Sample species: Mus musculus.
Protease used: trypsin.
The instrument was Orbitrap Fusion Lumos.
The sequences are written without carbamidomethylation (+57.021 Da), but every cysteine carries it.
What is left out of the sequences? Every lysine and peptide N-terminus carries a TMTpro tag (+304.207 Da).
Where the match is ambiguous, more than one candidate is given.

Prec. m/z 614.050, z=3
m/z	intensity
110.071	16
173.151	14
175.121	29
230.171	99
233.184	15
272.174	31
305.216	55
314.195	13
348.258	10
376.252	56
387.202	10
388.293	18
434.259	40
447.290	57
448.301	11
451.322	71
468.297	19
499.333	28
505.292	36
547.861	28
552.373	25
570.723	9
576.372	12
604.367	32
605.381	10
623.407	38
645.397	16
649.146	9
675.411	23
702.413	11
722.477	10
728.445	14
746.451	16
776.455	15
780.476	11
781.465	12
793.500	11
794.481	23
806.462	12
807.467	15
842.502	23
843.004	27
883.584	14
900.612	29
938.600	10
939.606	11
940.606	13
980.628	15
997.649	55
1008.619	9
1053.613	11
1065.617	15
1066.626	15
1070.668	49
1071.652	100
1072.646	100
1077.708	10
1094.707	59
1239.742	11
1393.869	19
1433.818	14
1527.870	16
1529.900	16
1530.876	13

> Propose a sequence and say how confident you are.
AAPTTPPPPVKR (confidence 0.99)

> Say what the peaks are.
175.121 = y1 | 305.216 = intact tag | 348.258 = a1 | 376.252 = b1 | 447.290 = b2 | 499.333 = y6(2+) | 547.861 = y7(2+) | 645.397 = b4 | 728.445 = b5-H2O | 746.451 = b5 | 883.584 = y5-NH3 | 900.612 = y5 | 980.628 = y6-NH3 | 997.649 = y6 | 1094.707 = y7 | 1393.869 = y10

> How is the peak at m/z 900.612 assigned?
Assignment for m/z 900.612: y5, i.e. the last 5 residues (PPVKR), charge 1+.

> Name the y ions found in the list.
y1, y5, y6, y7 and y10.

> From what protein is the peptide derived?
NCK-interacting protein with SH3 domain (Nckipsd, Q9ESJ4), residues 170 to 181.